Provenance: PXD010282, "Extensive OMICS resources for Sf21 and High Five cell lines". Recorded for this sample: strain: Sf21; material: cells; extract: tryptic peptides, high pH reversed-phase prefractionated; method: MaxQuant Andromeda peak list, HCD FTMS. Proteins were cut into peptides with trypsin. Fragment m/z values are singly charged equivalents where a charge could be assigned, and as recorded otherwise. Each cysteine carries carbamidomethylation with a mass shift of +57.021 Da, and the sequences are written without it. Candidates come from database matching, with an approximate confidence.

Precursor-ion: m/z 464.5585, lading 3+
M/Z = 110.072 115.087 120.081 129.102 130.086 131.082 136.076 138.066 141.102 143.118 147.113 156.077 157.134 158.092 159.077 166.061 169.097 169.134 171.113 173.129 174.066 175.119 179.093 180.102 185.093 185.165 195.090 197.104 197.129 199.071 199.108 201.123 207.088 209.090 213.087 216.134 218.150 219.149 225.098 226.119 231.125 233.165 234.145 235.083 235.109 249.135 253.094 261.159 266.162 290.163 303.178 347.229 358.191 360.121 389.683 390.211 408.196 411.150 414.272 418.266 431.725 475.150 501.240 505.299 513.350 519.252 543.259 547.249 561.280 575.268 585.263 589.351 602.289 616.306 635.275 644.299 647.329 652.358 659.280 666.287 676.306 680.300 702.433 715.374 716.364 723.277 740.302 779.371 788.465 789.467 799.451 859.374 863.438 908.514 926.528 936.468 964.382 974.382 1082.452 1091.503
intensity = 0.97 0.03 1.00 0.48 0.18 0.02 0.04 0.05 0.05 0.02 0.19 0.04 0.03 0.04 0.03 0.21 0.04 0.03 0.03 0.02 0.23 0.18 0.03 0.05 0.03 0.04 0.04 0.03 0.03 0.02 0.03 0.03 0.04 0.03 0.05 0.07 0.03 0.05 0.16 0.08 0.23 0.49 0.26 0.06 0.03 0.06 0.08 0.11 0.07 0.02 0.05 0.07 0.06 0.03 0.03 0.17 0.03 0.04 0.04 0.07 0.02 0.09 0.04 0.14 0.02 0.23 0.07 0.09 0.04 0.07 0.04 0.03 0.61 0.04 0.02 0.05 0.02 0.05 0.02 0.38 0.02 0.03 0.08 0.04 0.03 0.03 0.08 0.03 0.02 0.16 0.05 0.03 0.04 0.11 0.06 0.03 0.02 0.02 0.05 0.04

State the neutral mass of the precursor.
Applying (m/z − 1.00728) × 3 yields 1390.654 Da.

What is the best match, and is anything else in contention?
1. KHPDM(ox)DFSAISK (prob. 0.99)

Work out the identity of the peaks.
147.11 y1; 234.15 y2; 347.23 y3; 418.27 y4; 505.30 y5; 266.16 b2; 740.30 b6; 129.10 y1-H2O; 130.09 y1-NH3; 216.13 y2-H2O; 201.12 y4-NH3++; 249.14 b2-NH3; 561.28 b5-CH4SO; 676.31 b6-CH4SO; 723.28 b6-NH3; 360.12 int PDM(ox); 475.15 int PDM(ox)D; 110.07 imm H; 120.08 imm F